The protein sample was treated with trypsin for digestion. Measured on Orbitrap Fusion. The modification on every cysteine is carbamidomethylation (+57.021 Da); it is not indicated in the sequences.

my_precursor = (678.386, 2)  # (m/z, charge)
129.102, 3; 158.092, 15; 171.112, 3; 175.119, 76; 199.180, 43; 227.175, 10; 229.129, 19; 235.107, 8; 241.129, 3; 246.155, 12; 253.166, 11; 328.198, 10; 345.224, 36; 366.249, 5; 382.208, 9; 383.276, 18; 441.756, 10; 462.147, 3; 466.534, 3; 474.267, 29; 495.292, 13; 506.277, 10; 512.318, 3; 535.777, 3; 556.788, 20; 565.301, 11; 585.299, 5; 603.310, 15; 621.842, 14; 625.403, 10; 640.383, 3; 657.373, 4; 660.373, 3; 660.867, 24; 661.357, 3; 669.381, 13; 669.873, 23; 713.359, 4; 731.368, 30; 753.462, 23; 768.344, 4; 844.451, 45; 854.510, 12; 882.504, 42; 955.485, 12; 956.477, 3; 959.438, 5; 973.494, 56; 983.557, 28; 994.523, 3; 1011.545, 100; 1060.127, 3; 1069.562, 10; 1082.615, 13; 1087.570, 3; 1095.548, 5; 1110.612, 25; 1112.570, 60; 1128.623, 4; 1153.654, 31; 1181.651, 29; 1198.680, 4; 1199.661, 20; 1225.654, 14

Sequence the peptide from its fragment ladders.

The precursor's neutral mass is 1354.757 Da, given m/z 678.386 and charge 2+.

y ions in order from the C-terminus, measured from water plus a proton (19.018):
y1 175.119: +156.101 = R
y2 246.155: +71.036 = A
y3 345.224: +99.069 = V
y4 474.267: +129.043 = E
y5 603.310: +129.043 = E
y6 731.368: +128.058 = Q
y7 844.451: +113.083 = L/I
y8 973.494: +129.043 = E
From the last y ion to the whole peptide (MH+): 382.27 = unidentified residues

b fragments, read from the N-terminus, starting with one proton (1.007):
b2 227.175: +226.168 = a gap consistent with L/I + L/I
b3 383.276: +156.101 = R
b4 512.318: +129.042 = E
b5 625.403: +113.085 = L/I
b6 753.462: +128.059 = Q
b7 882.504: +129.042 = E
b8 1011.545: +129.041 = E
b9 1110.612: +99.067 = V
b10 1181.651: +71.039 = A
How far from the last b ion to MH+ minus water? 156.10 = R

From these steps alone: [226.168 Da]RELQEEVAR. Read L as L or I.

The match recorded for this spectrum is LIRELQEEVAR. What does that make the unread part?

226.168 Da is LI, whose residues add up to 226.168.
Calculated mass 1354.757 Da; observed 1354.757 Da.

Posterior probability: 99%
Fragment ions: y1-NH3 = 158.092 | internal VA = 171.112 | y1 = 175.119 | a2 = 199.180 | b2 = 227.175 | y2-NH3 = 229.129 | y2 = 246.155 | y3-NH3 = 328.198 | y3 = 345.224 | b3-NH3 = 366.249 | b3 = 383.276 | b7++ = 441.756 | y4 = 474.267 | b4-NH3 = 495.292 | b8++ = 506.277 | b4 = 512.318 | y9-NH3++ = 556.788 | y9++ = 565.301 | y5-H2O = 585.299 | y5 = 603.310 | y10++ = 621.842 | b5 = 625.403 | prec-H2O++ = 669.381 | prec-NH3++ = 669.873 | y6-H2O = 713.359 | y6 = 731.368 | b6 = 753.462 | y7 = 844.451 | a7 = 854.510 | b7 = 882.504 | y8-H2O = 955.485 | y8 = 973.494 | a8 = 983.557 | b8-NH3 = 994.523 | b8 = 1011.545 | a9 = 1082.615 | b9 = 1110.612 | y9-NH3 = 1112.570 | a10 = 1153.654 | b10 = 1181.651 | y10-NH3 = 1225.654